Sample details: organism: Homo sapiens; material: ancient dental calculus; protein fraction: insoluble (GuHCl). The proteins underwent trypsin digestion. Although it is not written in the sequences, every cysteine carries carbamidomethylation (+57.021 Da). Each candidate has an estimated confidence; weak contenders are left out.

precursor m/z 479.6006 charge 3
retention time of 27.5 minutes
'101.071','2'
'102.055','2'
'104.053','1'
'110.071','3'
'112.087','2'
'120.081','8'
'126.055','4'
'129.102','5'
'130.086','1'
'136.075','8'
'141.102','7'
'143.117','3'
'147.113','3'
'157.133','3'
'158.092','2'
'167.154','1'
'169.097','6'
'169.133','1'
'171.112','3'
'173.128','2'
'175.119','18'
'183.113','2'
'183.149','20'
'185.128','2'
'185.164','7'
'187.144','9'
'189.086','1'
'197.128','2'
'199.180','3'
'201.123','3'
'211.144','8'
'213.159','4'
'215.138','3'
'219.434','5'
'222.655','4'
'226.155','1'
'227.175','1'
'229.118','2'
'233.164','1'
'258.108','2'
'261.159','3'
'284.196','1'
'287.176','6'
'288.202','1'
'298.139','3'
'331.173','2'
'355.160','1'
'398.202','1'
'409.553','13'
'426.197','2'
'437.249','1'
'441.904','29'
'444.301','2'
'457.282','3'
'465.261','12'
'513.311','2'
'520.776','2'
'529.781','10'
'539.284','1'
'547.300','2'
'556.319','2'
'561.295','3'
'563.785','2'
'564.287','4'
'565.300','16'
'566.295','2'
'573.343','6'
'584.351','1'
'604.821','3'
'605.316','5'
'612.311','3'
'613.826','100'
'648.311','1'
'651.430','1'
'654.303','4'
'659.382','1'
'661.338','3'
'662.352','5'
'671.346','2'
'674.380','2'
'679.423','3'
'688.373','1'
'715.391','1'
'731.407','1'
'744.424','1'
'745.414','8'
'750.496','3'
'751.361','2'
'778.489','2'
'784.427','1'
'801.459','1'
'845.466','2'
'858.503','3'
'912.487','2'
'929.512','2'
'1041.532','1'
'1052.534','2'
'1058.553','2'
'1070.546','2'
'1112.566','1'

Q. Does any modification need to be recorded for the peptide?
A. Nope.

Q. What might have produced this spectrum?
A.
* LPPAEGALDEIRR	confident

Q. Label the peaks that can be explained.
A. {"175.119": "y1", "444.301": "y3", "222.655": "y3^2", "573.343": "y4", "287.176": "y4^2", "688.373": "y5", "801.459": "y6", "929.512": "y8", "465.261": "y8^2", "1058.553": "y9", "529.781": "y9^2", "613.826": "y11^2", "409.553": "y11^3", "662.352": "y12^2", "441.904": "y12^3", "211.144": "b2", "565.300": "b6", "158.092": "y1-NH3", "556.319": "y4-NH3", "671.346": "y5-NH3", "784.427": "y6-NH3", "912.487": "y8-NH3", "1041.532": "y9-NH3", "520.776": "y9-H2O^2", "1112.566": "y10-NH3", "604.821": "y11-H2O^2", "605.316": "y11-NH3^2", "731.407": "b8-H2O", "183.149": "a2", "141.102": "int PA-CO", "157.133": "int AL-CO", "169.097": "int PA", "185.128": "int AL", "201.123": "int LD-CO", "229.118": "int LD", "258.108": "int AEG", "298.139": "int PAE", "355.160": "int PAEG", "426.197": "int PAEGA", "539.284": "int PAEGAL", "102.055": "Imm-E", "112.087": "Imm-R-NH3"}